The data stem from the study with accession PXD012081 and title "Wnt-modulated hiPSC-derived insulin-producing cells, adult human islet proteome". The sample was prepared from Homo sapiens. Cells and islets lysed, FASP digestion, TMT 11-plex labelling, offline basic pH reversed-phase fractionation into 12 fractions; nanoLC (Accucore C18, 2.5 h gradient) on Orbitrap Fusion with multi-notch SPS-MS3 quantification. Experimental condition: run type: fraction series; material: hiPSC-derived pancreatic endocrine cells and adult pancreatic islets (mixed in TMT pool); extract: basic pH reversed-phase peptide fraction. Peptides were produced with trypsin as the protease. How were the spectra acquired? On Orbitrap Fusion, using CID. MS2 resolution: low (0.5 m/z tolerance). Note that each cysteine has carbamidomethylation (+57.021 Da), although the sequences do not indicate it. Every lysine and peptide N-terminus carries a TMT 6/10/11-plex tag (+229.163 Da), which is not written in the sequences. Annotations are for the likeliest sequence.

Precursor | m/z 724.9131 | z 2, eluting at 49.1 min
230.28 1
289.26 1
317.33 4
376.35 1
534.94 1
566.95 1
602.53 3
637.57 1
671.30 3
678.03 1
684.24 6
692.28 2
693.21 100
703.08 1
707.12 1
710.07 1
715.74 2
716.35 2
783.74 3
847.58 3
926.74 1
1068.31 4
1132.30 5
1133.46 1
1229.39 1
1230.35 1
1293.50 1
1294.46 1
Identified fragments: 637.57 [y3 +NM[+15.9949]K], 847.58 [y5 +PL], 317.33 [b1 +S], 602.53 [b4 +PTS], 926.74 [b7 +PLN]
Best match: SPTSPLNM[+15.9949]K (90%)
Modifications: oxidation on M8; Calculated mass: 1447.8110 Da; Mass error: +0.4 ppm; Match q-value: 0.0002; Protein match: SWI/SNF-related matrix-associated actin-dependent regulator of chromatin subfamily A member 1 (SMARCA1, P28370); Location: 116-124; Species: Homo sapiens; Precursor neutral mass: 1447.812 Da; Residues whose order the peaks leave open: P2-S4, P5-L6, M8-K9